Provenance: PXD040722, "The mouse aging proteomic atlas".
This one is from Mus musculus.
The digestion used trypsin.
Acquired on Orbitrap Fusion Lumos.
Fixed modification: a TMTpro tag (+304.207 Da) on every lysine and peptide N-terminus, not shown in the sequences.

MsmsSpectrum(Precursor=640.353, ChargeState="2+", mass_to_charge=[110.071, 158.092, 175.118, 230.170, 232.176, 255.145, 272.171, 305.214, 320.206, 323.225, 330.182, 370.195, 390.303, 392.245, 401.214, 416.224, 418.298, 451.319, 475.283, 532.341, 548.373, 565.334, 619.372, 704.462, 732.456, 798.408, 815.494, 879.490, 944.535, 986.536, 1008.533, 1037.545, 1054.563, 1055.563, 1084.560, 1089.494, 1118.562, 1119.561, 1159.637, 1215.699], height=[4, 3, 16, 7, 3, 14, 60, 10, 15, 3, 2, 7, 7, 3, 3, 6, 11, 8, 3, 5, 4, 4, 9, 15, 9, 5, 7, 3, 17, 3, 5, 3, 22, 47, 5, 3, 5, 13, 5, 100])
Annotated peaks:
y(1) +R: 175.118
y(2) +P: 272.171
y(3) +E: 401.214
b(1) +I: 418.298
b(2) +N: 532.341
b(3) +S: 619.372
b(4) +I: 732.456
b(5) +M[+15.9949]: 879.490
b(6) +E: 1008.533
y(1)-NH3: 158.092
y(2)-NH3: 255.145
y(7)-CH4SO: 798.408
b(5)-CH4SO: 815.494
b(6)-CH4SO: 944.535
a(1): 390.303
a(4): 704.462
cleaved tag: 305.214
Proposed sequence: INSIM[+15.9949]EPR (confidence 0.99)
Elemental formula: C48[13C]7H95N13[15N]2O17S
Intensity explained: 42%
Bonds covered: 7 of 7
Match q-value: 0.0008
Protein: Unconventional myosin-Ig (Myo1g, Q5SUA5)
Residues: 377-384
Organism: Mus musculus
Neutral mass: 1278.691 Da
Order not fixed by the main ion series: none